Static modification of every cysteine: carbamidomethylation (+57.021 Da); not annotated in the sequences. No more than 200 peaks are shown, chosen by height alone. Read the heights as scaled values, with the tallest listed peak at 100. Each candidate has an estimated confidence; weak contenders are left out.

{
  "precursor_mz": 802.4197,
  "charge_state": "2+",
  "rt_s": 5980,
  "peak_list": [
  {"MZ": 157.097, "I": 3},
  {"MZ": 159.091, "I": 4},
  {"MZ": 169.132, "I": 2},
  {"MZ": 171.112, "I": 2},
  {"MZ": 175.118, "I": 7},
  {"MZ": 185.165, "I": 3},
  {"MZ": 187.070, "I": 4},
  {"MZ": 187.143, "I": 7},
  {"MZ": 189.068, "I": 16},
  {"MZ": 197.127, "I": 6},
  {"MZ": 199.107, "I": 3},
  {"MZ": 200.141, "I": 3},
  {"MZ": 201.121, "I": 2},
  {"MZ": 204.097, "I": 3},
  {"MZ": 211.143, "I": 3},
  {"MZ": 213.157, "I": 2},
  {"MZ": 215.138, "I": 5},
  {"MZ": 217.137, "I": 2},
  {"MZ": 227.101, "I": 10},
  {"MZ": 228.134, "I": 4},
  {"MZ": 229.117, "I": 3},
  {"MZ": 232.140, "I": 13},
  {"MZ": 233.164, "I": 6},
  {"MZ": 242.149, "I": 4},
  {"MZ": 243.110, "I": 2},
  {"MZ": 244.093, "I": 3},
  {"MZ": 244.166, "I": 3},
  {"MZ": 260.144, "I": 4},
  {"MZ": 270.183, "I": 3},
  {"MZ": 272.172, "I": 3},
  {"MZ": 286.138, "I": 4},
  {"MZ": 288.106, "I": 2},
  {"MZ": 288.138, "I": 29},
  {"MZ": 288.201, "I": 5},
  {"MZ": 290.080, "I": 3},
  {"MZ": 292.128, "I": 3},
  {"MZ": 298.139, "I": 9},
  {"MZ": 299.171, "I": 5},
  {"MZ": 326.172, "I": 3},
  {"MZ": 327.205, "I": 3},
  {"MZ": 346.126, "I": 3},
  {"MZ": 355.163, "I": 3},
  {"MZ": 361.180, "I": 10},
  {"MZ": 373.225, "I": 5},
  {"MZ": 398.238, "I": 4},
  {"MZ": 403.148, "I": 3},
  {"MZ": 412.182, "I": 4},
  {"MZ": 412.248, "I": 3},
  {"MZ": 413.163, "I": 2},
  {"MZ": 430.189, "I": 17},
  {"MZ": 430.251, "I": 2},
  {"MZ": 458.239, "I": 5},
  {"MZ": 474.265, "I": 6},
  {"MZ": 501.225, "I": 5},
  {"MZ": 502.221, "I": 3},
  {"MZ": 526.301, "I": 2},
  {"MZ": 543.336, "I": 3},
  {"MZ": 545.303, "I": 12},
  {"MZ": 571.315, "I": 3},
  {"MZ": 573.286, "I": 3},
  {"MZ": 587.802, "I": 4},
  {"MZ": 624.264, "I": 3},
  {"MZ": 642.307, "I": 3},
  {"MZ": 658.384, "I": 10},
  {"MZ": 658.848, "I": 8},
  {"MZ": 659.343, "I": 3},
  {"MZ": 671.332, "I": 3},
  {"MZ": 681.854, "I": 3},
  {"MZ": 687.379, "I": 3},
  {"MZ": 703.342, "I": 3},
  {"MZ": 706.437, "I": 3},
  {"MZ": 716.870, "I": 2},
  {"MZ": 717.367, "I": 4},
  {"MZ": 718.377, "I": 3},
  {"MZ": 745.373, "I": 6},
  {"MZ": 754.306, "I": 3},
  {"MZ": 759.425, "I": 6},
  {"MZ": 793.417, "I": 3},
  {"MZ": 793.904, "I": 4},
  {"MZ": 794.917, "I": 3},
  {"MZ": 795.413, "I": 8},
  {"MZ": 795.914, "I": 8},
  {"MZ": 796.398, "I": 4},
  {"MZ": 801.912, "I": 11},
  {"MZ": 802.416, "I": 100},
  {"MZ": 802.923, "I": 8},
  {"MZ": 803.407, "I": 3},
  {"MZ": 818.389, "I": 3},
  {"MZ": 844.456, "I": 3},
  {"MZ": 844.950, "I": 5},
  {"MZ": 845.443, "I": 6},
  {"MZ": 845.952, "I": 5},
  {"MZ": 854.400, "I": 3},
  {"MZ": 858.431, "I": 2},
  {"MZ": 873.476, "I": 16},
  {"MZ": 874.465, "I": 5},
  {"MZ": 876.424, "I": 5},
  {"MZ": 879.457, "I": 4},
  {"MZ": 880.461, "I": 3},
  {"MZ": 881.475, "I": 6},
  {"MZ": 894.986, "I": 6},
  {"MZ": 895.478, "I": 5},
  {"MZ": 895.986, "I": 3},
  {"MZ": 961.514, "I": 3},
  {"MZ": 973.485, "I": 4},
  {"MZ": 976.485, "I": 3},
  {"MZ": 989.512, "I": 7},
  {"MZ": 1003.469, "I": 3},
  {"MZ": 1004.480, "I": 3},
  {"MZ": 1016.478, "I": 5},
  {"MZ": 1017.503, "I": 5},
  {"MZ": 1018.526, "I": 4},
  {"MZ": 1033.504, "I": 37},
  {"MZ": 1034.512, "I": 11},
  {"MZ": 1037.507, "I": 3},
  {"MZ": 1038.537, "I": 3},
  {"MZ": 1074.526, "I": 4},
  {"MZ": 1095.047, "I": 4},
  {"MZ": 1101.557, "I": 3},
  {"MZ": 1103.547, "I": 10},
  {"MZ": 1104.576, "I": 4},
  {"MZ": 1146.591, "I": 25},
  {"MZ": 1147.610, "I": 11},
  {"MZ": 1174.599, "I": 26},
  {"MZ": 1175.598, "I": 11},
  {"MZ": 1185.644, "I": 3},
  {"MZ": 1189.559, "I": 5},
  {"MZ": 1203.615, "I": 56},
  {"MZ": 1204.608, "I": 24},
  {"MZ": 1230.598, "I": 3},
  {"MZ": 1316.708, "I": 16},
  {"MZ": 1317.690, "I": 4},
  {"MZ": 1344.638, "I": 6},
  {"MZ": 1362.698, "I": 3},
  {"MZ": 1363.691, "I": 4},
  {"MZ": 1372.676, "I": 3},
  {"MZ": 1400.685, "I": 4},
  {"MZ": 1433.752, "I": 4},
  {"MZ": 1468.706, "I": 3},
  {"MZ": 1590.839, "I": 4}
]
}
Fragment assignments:
157.097 → int. GV
171.112 → int. LG
175.118 → y1
185.165 → int. VL-CO
187.070 → int. EG
187.143 → int. TL-CO
189.068 → b2
197.127 → int. TL-H2O
213.157 → int. VL
215.138 → int. TL
232.140 → y2
260.144 → a3
288.138 → b3
361.180 → y3
458.239 → b5
474.265 → y4
545.303 → y5
571.315 → b6
658.384 → y6
658.848 → y12²⁺
759.425 → y7
793.417 → prec-H2O²⁺
793.904 → prec-NH3²⁺
802.416 → prec²⁺
802.923 → prec²⁺ isotope
873.476 → y8
1016.478 → y9-NH3
1033.504 → y9
1034.512 → y9 isotope
1146.591 → y10
1203.615 → y11
1316.708 → y12
1372.676 → b13
Proposed peptides:
  MGVLGLCNTLAIEGR | 99%
Chemical formula: C67H118N20O21S2; Cleavages seen: 13 of 14

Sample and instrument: Taxonomy: Cricetulus griseus. Cells were lysed in RIPA buffer with sonication, then digested with trypsin by semi-automated SP3. Peptides were separated by nano C18 reversed-phase LC with a 150 min gradient and analysed by Orbitrap DDA (top 20 HCD) in positive mode. Experimental condition: strain: CHO-K1 (monoclonal antibody producing); material: cells; medium: SFM-II; treatment: 37 °C (no shift). The peptides result from digestion with trypsin. Spectra were acquired by HCD fragmentation; the instrument was Orbitrap Eclipse.